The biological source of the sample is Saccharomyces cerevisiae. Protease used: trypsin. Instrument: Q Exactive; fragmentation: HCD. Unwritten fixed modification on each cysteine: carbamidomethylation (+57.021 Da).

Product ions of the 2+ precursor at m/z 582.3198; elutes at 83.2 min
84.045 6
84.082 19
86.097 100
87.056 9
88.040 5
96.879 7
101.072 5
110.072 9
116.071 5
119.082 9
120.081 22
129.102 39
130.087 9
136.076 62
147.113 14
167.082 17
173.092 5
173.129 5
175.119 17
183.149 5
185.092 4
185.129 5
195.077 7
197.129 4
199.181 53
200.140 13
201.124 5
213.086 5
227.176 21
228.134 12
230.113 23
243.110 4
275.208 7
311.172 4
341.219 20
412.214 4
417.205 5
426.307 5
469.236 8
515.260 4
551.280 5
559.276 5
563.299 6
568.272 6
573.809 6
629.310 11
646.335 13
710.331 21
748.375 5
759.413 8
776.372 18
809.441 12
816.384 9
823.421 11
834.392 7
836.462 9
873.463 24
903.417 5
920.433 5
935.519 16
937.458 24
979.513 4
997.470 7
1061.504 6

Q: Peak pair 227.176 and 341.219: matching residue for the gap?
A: Gap of 114.043 observed, consistent with residue mass 114.043 for asparagine (N).

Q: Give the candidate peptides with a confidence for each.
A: LLNIM(+15.99)M(+15.99)QLR (confident, 99%)

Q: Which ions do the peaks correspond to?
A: 84.05 is Imm-Q-NH3 | 86.10 is Imm-L/I | 87.06 is Imm-N | 101.07 is Imm-Q | 175.12 is y1 | 199.18 is a2 | 227.18 is b2 | 341.22 is b3 | 412.21 is y6++ | 469.24 is y7++ | 563.30 is y4 | 573.81 is p-NH3++ | 646.34 is y5-CH4SO | 710.33 is y5 | 748.38 is b6 | 823.42 is y6 | 873.46 is y7-CH4SO | 920.43 is y7-NH3 | 937.46 is y7

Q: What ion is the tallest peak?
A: The signal at m/z 86.097 is annotated Imm-L/I: the immonium ion of leucine or isoleucine.